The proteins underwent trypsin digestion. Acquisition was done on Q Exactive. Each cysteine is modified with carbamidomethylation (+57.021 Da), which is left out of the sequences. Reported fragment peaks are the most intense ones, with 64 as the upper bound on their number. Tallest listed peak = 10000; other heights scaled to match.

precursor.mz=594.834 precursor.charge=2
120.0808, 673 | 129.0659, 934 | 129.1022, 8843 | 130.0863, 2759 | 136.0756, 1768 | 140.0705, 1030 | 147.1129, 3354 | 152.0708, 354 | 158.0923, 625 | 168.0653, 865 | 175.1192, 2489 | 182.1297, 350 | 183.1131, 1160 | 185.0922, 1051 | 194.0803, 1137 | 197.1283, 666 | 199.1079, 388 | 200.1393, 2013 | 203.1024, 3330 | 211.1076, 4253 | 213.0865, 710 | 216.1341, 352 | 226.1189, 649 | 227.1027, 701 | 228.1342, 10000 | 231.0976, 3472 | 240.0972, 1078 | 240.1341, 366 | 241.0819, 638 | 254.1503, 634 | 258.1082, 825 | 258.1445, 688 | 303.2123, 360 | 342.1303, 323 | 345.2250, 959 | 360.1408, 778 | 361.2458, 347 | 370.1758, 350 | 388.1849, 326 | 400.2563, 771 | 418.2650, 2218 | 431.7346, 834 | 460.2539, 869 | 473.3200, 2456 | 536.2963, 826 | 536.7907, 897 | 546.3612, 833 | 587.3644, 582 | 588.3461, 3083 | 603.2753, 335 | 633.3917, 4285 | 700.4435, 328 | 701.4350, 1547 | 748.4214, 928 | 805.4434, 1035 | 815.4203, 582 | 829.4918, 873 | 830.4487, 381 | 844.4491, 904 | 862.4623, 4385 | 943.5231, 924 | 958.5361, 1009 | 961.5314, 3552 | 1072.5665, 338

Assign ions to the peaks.
129.1022 y1-H2O
130.0863 y1-NH3
147.1129 y1
200.1393 a2
211.1076 b2-NH3
216.1341 internal SK
228.1342 b2
361.2458 y3
388.1849 internal GN(+0.98)SK
400.2563 y4-H2O
418.2650 y4
431.7346 y9^2
536.2963 y11-H2O^2
536.7907 y11-NH3^2
546.3612 y5
633.3917 y6
748.4214 y7
805.4434 y8
844.4491 y9-H2O
862.4623 y9
943.5231 y10-H2O
961.5314 y10
1072.5665 y11-NH3

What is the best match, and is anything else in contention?
VQVGGN(+0.98)SKGTLK
P(correct): 0.99